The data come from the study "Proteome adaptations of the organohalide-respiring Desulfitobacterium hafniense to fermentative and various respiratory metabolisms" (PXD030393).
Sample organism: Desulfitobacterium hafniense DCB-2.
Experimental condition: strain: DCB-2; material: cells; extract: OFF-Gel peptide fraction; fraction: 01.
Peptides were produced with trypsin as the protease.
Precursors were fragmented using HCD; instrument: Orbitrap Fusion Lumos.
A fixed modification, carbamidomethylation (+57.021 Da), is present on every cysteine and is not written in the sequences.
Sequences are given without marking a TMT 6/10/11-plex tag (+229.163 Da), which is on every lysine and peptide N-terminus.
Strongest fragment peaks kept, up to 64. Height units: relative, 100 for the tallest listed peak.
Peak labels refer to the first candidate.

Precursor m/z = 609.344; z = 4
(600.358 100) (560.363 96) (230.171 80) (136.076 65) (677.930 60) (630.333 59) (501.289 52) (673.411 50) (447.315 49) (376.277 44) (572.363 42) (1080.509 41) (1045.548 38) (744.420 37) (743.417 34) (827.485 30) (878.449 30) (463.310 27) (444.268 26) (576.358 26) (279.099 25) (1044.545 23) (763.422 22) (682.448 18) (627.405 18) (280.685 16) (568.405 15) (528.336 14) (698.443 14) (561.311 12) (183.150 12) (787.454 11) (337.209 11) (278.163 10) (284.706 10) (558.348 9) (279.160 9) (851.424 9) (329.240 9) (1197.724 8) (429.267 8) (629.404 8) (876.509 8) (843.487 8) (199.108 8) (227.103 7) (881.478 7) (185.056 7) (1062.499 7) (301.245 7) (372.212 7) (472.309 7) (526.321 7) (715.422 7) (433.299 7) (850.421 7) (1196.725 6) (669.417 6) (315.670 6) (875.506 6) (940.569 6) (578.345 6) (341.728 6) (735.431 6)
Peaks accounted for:
mz,ion
376.277,y1 +K
447.315,y2 +A
576.358,y3 +E
673.411,y4 +P
337.209,y4^2+
787.454,y5 +N
629.404,y7^2+ +LK
677.930,y8^2+ +P
329.240,b1 +V
444.268,b2 +D
501.289,b3 +G
600.358,b4 +V
763.422,b5 +Y
878.449,b6 +D
1080.509,b8 +SD
881.478,b12^2+
558.348,y3-H2O
669.417,y8-NH3^2+
1062.499,b8-H2O
301.245,a1
572.363,a4
735.431,a5
199.108,int. PE-CO
227.103,int. PE
279.099,int. YD
472.309,int. KN
568.405,int. PLK
682.448,int. PLKN
136.076,immonium Y
230.171,intact tag
Peptide call: VDGVYDSDPLKNPEAK
Match confidence: confident
Alternative assignments: none found
Formula: C100[13C]12H179N22[15N]3O34
Calculated monoisotopic mass: 2433.3360 Da
Explained intensity: 59%
Bonds covered: 13 of 15
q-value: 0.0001
Species: Desulfitobacterium hafniense
Neutral mass: 2433.347 Da